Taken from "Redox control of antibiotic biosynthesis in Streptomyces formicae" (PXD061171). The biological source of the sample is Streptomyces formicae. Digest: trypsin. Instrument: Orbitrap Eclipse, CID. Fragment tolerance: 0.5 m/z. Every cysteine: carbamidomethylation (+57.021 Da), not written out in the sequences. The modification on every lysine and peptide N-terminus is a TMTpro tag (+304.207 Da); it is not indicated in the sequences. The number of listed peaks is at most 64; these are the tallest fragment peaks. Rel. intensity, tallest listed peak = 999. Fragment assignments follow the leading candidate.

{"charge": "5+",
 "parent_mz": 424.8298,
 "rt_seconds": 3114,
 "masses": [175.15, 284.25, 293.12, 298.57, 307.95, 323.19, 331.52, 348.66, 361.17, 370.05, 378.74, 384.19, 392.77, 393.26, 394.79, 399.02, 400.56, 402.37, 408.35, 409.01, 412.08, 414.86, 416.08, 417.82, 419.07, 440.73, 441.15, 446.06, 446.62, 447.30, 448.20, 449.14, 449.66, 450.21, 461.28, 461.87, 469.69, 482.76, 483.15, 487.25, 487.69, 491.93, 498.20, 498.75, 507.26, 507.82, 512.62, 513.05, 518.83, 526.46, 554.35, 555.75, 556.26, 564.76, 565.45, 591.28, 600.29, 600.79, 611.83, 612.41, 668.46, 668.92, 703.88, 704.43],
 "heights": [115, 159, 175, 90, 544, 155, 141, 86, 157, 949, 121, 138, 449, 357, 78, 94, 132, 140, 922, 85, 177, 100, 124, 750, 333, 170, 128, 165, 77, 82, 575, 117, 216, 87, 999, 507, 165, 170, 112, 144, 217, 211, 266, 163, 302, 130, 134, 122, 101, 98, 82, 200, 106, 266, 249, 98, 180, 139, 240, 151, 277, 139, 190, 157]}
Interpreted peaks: 175.15 -> y1, 361.17 -> y3, 392.77 -> b4(2+), 408.35 -> b8(3+), 448.20 -> y4, 449.14 -> y4 13C, 449.66 -> y8(2+), 461.28 -> b1, 507.26 -> y9(2+), 564.76 -> y10(2+), 600.29 -> y11(2+), 611.83 -> b8(2+), 668.46 -> b9(2+), 703.88 -> b10(2+)
Best hit: RLPLHADDLAEHSADR
Reliability: 99%
Monoisotopic mass: 2119.1095 Da
Precursor mass error: +1.5 ppm
Intensity explained: 35%
From protein: AAA ATPase forming ring-shaped complexes (arc, A0A291Q4L0)
Measured neutral mass: 2119.113 Da